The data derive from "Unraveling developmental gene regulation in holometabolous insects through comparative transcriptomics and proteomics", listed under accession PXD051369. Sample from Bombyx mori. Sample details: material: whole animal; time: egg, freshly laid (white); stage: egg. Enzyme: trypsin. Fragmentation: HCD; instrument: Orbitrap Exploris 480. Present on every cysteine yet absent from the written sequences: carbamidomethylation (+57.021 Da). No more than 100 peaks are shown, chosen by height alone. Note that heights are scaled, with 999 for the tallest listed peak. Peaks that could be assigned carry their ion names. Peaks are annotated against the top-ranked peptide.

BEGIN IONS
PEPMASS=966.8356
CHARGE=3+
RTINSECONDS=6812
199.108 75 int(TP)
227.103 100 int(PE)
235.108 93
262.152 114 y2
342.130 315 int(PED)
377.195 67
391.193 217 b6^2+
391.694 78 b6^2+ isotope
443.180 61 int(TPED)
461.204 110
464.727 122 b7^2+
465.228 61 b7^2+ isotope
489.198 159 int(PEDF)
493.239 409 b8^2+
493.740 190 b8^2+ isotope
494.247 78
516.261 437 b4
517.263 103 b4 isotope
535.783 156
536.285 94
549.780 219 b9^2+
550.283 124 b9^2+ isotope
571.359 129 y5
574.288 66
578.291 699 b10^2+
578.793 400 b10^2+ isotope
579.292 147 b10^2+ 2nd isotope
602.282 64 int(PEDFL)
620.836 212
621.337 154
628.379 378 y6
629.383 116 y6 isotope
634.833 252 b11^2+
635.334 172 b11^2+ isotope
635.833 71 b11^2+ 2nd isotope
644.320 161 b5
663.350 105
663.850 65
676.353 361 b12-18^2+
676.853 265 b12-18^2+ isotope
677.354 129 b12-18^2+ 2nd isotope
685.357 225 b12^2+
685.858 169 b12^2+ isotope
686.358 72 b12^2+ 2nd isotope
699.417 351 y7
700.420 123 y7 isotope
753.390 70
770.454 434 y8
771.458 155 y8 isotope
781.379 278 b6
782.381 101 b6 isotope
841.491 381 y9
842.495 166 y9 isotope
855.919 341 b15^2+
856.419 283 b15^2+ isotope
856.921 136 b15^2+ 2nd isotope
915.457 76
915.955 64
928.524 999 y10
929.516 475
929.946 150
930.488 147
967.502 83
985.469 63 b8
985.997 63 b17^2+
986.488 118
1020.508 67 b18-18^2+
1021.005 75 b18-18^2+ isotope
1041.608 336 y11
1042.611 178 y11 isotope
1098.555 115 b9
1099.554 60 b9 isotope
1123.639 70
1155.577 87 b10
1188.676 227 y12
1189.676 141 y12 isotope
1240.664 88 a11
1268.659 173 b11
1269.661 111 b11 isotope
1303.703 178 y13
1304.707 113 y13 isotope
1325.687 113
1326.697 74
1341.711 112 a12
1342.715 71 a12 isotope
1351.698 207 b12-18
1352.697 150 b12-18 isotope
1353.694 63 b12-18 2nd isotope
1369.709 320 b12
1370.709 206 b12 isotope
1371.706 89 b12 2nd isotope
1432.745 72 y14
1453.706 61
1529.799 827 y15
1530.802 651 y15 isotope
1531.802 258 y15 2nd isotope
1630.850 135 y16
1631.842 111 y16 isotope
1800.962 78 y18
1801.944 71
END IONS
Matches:
  RLMDQHFGLGLTPEDFLSAAAGPLVSR, probability 99%
Theoretical neutral mass: 2897.4858 Da
Precursor mass error: -0.3 ppm
Intensity explained: 85%
Cleavages seen: 20 of 26
From protein: Heat shock protein hsp 19.9 (Hsp19.9, Q5R1P7)
Species: Bombyx mori
Order taken from the database: R1-D4, P23-V25, S26-R27